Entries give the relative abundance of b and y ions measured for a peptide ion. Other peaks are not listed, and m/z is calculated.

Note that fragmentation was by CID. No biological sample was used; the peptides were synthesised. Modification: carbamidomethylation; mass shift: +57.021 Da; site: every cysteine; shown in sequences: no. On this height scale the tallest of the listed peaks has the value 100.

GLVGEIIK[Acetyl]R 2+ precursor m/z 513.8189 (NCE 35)
171.1128 ... 8 = b2
175.1190 ... 16 = y1
270.1812 ... 19 = b3
286.2000 ... 2 = y4^2
327.2027 ... 8 = b4
345.2245 ... 34 = y2
379.2320 ... 1 = y6^2
428.7662 ... 100 = y7^2
456.2453 ... 24 = b5
458.3085 ... 57 = y3
485.3082 ... 2 = y8^2
569.3293 ... 38 = b6
571.3926 ... 45 = y4
682.4134 ... 27 = b7
700.4352 ... 19 = y5
757.4567 ... 91 = y6
852.5189 ... 38 = b8
856.5251 ... 15 = y7

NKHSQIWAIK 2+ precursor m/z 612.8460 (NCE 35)
243.1452 ... 18 = b2
260.1969 ... 2 = y2
331.2340 ... 6 = y3
380.2041 ... 4 = b3
423.2476 ... 1 = y7^2
447.7327 ... 2 = b7^2
467.2361 ... 4 = b4
483.2512 ... 23 = b8^2
491.7771 ... 46 = y8^2
517.3133 ... 14 = y4
539.7933 ... 24 = b9^2
555.8246 ... 14 = y9^2
595.2947 ... 46 = b5
630.3973 ... 5 = y5
708.3787 ... 7 = b6
758.4559 ... 7 = y6
845.4880 ... 43 = y7
894.4581 ... 7 = b7
965.4952 ... 10 = b8
982.5469 ... 100 = y8
1078.5792 ... 14 = b9

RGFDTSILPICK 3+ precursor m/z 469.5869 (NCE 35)
259.1438 ... 13 = y4^2
315.6858 ... 12 = y5^2
332.6561 ... 1 = b6^2
372.2278 ... 7 = y6^2
389.1981 ... 14 = b7^2
415.7439 ... 2 = y7^2
420.2275 ... 1 = y3
445.7402 ... 100 = b8^2
494.2665 ... 1 = b9^2
517.2803 ... 71 = y4
577.2729 ... 2 = b5
597.3154 ... 1 = y10^2
630.3643 ... 27 = y5
664.3049 ... 9 = b6
743.4484 ... 3 = y6
777.3890 ... 26 = b7
890.4730 ... 4 = b8

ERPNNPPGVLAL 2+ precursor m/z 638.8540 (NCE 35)
203.1390 ... 2 = y2
286.1510 ... 6 = b2
316.2231 ... 3 = y3
472.3130 ... 6 = y5
481.2462 ... 7 = b9^2
497.2467 ... 2 = b4
537.7881 ... 59 = b10^2
569.3657 ... 3 = y6
573.3067 ... 100 = b11^2
574.3328 ... 6 = y11^2
611.2896 ... 39 = b5
666.4185 ... 23 = y7
708.3423 ... 3 = b6
780.4614 ... 2 = y8
862.4166 ... 2 = b8
961.4850 ... 14 = b9
991.5571 ... 15 = y10
1074.5691 ... 7 = b10

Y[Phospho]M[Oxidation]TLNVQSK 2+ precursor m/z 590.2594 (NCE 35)
231.1396 ... 1 = y4^2
234.1448 ... 17 = y2
288.1610 ... 2 = y5^2
344.7030 ... 11 = y6^2
362.2034 ... 27 = y3
391.0723 ... 71 = b2
395.2269 ... 2 = y7^2
461.2718 ... 30 = y4
468.7446 ... 3 = y8^2
492.1200 ... 19 = b3
575.3148 ... 69 = y5
605.2041 ... 6 = b4
688.3988 ... 28 = y6
719.2470 ... 15 = b5
789.4465 ... 100 = y7
818.3154 ... 29 = b6
936.4819 ... 2 = y8
946.3740 ... 22 = b7
1033.4060 ... 10 = b8

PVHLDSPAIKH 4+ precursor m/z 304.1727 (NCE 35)
142.5895 ... 2 = y2^2
156.0768 ... 75 = y1
156.7691 ... 11 = y4^3
167.5973 ... 20 = b3^2
197.1284 ... 1 = b2
199.1315 ... 11 = y3^2
224.1394 ... 76 = b4^2
234.6501 ... 7 = y4^2
256.4731 ... 2 = y7^3
281.6528 ... 37 = b5^2
283.1765 ... 50 = y5^2
284.1717 ... 21 = y2
294.1678 ... 77 = y8^3
325.1689 ... 76 = b6^2
326.6925 ... 75 = y6^2
334.1874 ... 48 = b3
339.8541 ... 37 = y9^3
353.5380 ... 3 = b10^3
372.8769 ... 100 = y10^3
373.6952 ... 88 = b7^2
384.2060 ... 58 = y7^2
397.2558 ... 32 = y3
409.2138 ... 26 = b8^2
440.7480 ... 38 = y8^2
447.2714 ... 2 = b4
465.7558 ... 8 = b9^2
468.2929 ... 10 = y4
509.2774 ... 3 = y9^2
562.2984 ... 2 = b5
565.3456 ... 10 = y5
649.3304 ... 2 = b6

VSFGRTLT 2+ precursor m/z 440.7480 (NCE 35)
187.1077 ... 33 = b2
233.1496 ... 5 = y2
324.6768 ... 3 = b6^2
334.1973 ... 2 = y3
347.6978 ... 72 = y6^2
381.2189 ... 45 = b7^2
391.1976 ... 12 = b4
490.2984 ... 4 = y4
547.3198 ... 34 = y5
648.3464 ... 4 = b6
694.3882 ... 100 = y6
761.4304 ... 35 = b7
781.4203 ... 21 = y7

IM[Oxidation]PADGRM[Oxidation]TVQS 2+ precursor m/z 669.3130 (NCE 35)
234.1084 ... 4 = y2
261.1267 ... 15 = b2
429.2166 ... 3 = b4
539.2533 ... 60 = y10^2
544.2436 ... 7 = b5
552.7625 ... 7 = b10^2
581.2599 ... 2 = y5
612.7710 ... 5 = y11^2
616.7917 ... 57 = b11^2
794.3825 ... 9 = y7
909.4095 ... 7 = y8
1005.4492 ... 2 = b9
1077.4994 ... 100 = y10
1104.5176 ... 21 = b10

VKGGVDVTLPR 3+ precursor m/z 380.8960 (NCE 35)
136.5895 ... 2 = y2^2
143.0997 ... 3 = b3^2
175.1190 ... 6 = y1
193.1315 ... 5 = y3^2
228.1707 ... 6 = b2
243.6554 ... 42 = y4^2
272.1717 ... 65 = y2
278.6581 ... 13 = b6^2
293.1896 ... 20 = y5^2
328.1923 ... 73 = b7^2
342.2136 ... 6 = b4
350.7030 ... 4 = y6^2
385.2558 ... 30 = y3
400.2372 ... 1 = y7^2
428.7480 ... 2 = y8^2
435.2582 ... 19 = b9^2
441.2820 ... 7 = b5
457.2587 ... 8 = y9^2
486.3035 ... 100 = y4
521.3062 ... 5 = y10^2
556.3090 ... 41 = b6
585.3719 ... 5 = y5
655.3774 ... 28 = b7
756.4250 ... 4 = b8

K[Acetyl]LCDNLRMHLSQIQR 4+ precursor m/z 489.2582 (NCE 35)
175.1190 ... 2 = y1
208.6344 ... 1 = y3^2
272.6637 ... 2 = y4^2
284.1969 ... 8 = b2
303.1775 ... 6 = y2
316.1797 ... 2 = y5^2
358.5125 ... 1 = b8^3
372.7218 ... 6 = y6^2
390.2171 ... 1 = y9^3
404.1989 ... 5 = b9^3
416.2616 ... 13 = y3
427.9118 ... 1 = y10^3
441.8935 ... 9 = b10^3
444.2275 ... 4 = b3
465.9261 ... 14 = y11^3
470.9042 ... 40 = b11^3
471.7449 ... 4 = b7^2
504.2684 ... 5 = y12^3
506.7715 ... 1 = y8^2
513.5904 ... 5 = b12^3
537.2651 ... 2 = b8^2
544.3202 ... 20 = y4
551.2851 ... 25 = b13^3
557.6120 ... 100 = y13^3
559.2545 ... 7 = b4
584.8220 ... 2 = y9^2
593.9713 ... 1 = b14^3
595.3066 ... 18 = y14^3
605.7946 ... 43 = b9^2
631.3522 ... 23 = y5
641.3641 ... 4 = y10^2
662.3367 ... 6 = b10^2
698.3855 ... 1 = y11^2
705.8527 ... 4 = b11^2
744.4363 ... 2 = y6
755.8990 ... 1 = y12^2
769.8820 ... 2 = b12^2
1073.5231 ... 2 = b8

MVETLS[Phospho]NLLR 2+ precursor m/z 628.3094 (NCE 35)
231.1162 ... 37 = b2
288.2030 ... 60 = y2
341.6678 ... 22 = y5^2
360.1588 ... 40 = b3
398.2098 ... 8 = y6^2
401.2871 ... 23 = y3
448.7337 ... 6 = y7^2
461.2065 ... 32 = b4
513.2550 ... 90 = y8^2
515.3300 ... 69 = y4
562.7892 ... 27 = y9^2
574.2905 ... 36 = b5
682.3284 ... 100 = y5
741.2889 ... 16 = b6
795.4124 ... 35 = y6
855.3318 ... 16 = b7
896.4601 ... 88 = y7
968.4158 ... 33 = b8
1025.5027 ... 64 = y8
1081.4999 ... 24 = b9
1124.5712 ... 8 = y9

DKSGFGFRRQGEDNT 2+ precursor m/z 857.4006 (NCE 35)
590.3045 ... 1 = b10^2
663.2580 ... 1 = y6
683.3365 ... 31 = b12^2
692.3237 ... 6 = y12^2
735.8397 ... 4 = y13^2
740.8500 ... 70 = b13^2
797.8715 ... 14 = b14^2
799.8871 ... 100 = y14^2
819.3591 ... 3 = y7
895.4421 ... 2 = b8
1051.5432 ... 1 = b9

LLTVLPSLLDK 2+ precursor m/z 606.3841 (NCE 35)
227.1754 ... 16 = b2
262.1397 ... 3 = y2
328.2231 ... 11 = b3
336.7000 ... 20 = y6^2
375.2238 ... 2 = y3
393.2420 ... 2 = y7^2
427.2915 ... 16 = b4
488.3079 ... 1 = y4
493.3000 ... 18 = y9^2
540.3755 ... 36 = b5
549.8421 ... 5 = y10^2
575.3399 ... 4 = y5
637.4283 ... 1 = b6
672.3926 ... 100 = y6
724.4603 ... 1 = b7
785.4767 ... 53 = y7
837.5444 ... 1 = b8
884.5452 ... 19 = y8
950.6285 ... 2 = b9
985.5928 ... 71 = y9
1065.6554 ... 2 = b10
1098.6769 ... 1 = y10